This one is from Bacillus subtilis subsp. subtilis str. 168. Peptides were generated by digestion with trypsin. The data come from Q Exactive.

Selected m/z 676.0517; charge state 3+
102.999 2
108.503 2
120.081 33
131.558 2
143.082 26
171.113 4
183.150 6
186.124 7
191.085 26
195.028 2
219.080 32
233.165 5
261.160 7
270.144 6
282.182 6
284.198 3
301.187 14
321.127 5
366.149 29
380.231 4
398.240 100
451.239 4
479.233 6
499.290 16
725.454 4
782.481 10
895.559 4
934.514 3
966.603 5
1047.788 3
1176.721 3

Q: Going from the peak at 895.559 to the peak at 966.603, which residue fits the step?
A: It works out to 71.044, which fits alanine (A) (residue mass 71.037).

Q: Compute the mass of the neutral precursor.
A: 2025.133 Da [(m/z − 1.00728) × 3].

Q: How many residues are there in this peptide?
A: Its length is 20 residues.

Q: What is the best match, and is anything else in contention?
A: SMFIVSANPLALGLLTPPGK (confident)

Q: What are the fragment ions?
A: [(120.081, "F immonium"), (171.113, "internal LG"), (186.124, "y2-H2O"), (191.085, "a2"), (219.080, "b2"), (233.165, "internal FI-CO"), (261.160, "internal FI"), (282.182, "internal PLA"), (284.198, "internal LGL"), (301.187, "y3"), (366.149, "b3"), (380.231, "y4-H2O"), (398.240, "y4"), (451.239, "a4"), (479.233, "b4"), (499.290, "y5"), (725.454, "y7"), (782.481, "y8"), (895.559, "y9"), (966.603, "y10"), (1176.721, "y12")]

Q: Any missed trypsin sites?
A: No site was missed.

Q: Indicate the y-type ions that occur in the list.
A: y3, y4, y5, y7, y8, y9, y10 and y12.